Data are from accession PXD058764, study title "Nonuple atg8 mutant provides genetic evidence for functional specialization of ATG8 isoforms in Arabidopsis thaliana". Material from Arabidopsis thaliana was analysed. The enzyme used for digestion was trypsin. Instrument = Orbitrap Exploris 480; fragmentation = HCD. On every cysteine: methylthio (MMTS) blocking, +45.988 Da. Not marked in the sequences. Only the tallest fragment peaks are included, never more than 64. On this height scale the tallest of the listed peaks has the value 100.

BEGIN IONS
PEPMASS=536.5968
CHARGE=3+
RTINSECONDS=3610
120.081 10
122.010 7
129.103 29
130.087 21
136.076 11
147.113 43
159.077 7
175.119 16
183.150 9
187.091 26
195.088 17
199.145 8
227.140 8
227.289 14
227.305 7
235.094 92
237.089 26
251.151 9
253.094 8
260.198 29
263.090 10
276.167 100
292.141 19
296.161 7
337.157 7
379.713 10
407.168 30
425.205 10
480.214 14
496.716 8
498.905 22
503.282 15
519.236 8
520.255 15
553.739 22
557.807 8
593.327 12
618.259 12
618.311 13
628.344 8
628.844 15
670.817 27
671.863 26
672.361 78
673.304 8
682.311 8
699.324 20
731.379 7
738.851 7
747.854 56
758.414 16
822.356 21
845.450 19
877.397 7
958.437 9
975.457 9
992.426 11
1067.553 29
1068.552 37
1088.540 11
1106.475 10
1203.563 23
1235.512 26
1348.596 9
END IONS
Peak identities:
147.113,y1
260.198,y2
503.282,y4
618.311,y5
975.457,y8
1088.540,y9
1203.563,y10
670.817,y11++
699.324,y12++
747.854,y13++
498.905,y13+++
520.255,b5
1348.596,b12
129.103,y1-H2O
130.087,y1-NH3
958.437,y8-NH3
738.851,y13-H2O++
183.150,a2
292.141,int PGH
407.168,int PGHD
519.236,int HDIH(+15.99)
673.304,int PGHDIH(+15.99)
120.081,imm. F
Best candidate: LPGHDIH(+15.99)GFDNEIK 70% or another sequence or form 30%
Observed mass: 1606.769 Da